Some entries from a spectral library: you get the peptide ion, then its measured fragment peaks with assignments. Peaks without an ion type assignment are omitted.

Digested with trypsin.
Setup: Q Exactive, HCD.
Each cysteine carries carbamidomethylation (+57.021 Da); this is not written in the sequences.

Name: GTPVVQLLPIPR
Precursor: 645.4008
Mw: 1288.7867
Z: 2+
mz_array: [131.08,159.08,169.13,175.12,197.13,228.13,238.12,255.14,256.13,272.17,296.20,327.20,341.22,355.20,385.25,424.25,436.25,482.31,537.34,566.37,595.39,636.39,650.42,677.40,708.47,790.48,836.53,935.60,1034.66,1131.73]
intensity_array: [75,65,488,105,514,88,147,58,89,259,246,85,71,158,56,191,91,1000,153,672,589,90,113,54,469,57,792,700,122,112]
assignment: ["a2","b2","PV-CO internal","y1","PV internal","a3","b3-H2O","y2-NH3","b3","y2","PVV internal","a4","VQL internal","b4","y3","PVVQ internal","b5-H2O","y4","PVVQL internal","y10²⁺","y5","precursor-H2O²⁺","PVVQLL internal","b7-H2O","y6","b8-H2O","y7","y8","y9","y10"]
Probability correct: 99%

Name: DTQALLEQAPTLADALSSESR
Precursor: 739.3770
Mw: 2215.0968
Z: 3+
mz_array: [157.13,175.12,185.13,199.18,227.18,416.18,478.22,529.26,565.26,623.82,642.34,678.34,749.38,835.42,864.40,935.44,970.48,1246.63]
intensity_array: [313,653,341,347,295,691,349,568,1000,387,354,547,484,930,884,760,348,680]
assignment: ["AL-CO internal","y1","AL internal","LL-CO internal","LL internal","b4","y4","b5","y5","y12²⁺","b6","y6","y7","y16-H2O²⁺","y8","y9","b9","y12"]
Probability correct: 90%